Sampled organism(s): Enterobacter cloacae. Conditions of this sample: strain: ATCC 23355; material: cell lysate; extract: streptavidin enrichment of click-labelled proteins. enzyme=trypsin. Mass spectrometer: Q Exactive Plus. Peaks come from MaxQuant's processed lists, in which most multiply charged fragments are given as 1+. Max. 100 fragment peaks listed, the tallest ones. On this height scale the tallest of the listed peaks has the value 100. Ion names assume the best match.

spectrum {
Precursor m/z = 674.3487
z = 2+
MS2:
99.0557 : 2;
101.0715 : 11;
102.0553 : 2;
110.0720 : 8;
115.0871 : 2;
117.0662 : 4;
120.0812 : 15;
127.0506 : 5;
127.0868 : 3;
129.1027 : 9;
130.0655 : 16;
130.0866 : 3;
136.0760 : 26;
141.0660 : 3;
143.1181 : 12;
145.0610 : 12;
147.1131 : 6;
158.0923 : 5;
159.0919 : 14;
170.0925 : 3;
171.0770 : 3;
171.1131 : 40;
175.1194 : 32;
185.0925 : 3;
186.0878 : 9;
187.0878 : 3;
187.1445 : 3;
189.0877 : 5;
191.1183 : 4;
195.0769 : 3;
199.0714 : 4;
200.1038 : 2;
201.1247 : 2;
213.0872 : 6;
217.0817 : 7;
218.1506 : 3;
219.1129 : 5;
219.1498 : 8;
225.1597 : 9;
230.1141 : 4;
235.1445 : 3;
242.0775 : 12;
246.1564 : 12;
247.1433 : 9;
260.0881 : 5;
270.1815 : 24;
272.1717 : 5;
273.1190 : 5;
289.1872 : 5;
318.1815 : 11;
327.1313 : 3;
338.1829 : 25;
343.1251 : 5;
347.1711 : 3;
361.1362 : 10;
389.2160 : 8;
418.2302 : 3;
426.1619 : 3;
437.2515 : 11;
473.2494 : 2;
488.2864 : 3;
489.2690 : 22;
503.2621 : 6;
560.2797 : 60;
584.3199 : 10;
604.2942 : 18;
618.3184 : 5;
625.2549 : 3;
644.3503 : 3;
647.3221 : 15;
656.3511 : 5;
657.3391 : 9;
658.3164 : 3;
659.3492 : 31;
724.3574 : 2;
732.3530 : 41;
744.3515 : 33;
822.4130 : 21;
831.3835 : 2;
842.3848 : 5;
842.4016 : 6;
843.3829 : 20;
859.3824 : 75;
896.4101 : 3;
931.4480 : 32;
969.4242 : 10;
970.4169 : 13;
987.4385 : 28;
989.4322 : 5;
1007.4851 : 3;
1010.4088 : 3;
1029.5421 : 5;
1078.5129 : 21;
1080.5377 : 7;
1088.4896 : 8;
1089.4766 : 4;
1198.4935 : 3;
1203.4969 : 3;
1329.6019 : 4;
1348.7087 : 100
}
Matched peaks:
  147.1131 y1 +K
  218.1506 y2 +A
  289.1872 y3 +A
  418.2302 y4 +E
  489.2690 y5 +A
  604.2942 y6 +N(deam)
  732.3530 y8 +GA
  931.4480 y10 +AQ
  1078.5129 y11 +F
  171.1131 b2 +VA
  270.1815 b3 +V
  488.2864 b5 +FA
  129.1027 y1-H2O
  130.0866 y1-NH3
  201.1247 y2-NH3
  843.3829 y9-NH3
  842.4016 b9-NH3
  143.1181 a2
  318.1815 int AVF
  347.1711 int FAQ
  389.2160 int AVFA
  101.0715 imm(Q)
  102.0553 imm(E)
  120.0812 imm(F)
Best hit: VAVFAQGAN(deam)AEAAK
Confidence in the match: 0.99
Next best: nothing close
Precursor error: -0.1 ppm | Protein: Large ribosomal subunit protein uL1 (rplA, A0A157JKM8) | Protein's organism: Enterobacter cloacae